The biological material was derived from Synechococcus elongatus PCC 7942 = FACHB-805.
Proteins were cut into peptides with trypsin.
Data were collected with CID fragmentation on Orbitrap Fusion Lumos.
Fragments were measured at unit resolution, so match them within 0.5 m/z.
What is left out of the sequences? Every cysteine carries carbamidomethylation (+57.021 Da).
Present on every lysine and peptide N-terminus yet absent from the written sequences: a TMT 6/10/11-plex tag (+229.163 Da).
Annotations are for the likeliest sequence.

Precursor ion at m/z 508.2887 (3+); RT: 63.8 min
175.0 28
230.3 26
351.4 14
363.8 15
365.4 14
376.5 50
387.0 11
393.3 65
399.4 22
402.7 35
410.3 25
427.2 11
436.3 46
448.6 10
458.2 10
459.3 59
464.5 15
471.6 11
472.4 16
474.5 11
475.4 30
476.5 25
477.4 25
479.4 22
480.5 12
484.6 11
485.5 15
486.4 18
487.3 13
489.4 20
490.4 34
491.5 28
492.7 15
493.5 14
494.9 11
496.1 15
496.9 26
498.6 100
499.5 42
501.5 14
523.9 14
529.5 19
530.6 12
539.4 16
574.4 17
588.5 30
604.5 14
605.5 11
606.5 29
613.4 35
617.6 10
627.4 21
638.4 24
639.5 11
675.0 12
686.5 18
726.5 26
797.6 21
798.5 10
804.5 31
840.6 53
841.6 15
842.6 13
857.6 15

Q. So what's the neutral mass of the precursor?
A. (m/z − 1.00728) × 3 = 1521.844 Da.

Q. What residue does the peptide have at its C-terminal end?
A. Arginine, symbol R.

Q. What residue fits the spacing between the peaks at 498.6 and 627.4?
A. Gap: 128.8 | Match: glutamate (E) | Residue mass: 129.0

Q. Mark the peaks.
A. [(175.0, "y1"), (427.2, "y3"), (498.6, "y4"), (627.4, "y5"), (613.4, "b4"), (617.6, "b10(2+)"), (675.0, "b11(2+)"), (399.4, "y7(2+) or b6(2+)"), (726.5, "b5 or y6"), (797.6, "b6 or y7"), (499.5, "y4 M+1")]

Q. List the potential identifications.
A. QAIAIAVEAHDR - very likely, 85%; or YDPQAIETK - long shot, 5%
More than one peptide fits the precursor and some of the fragments.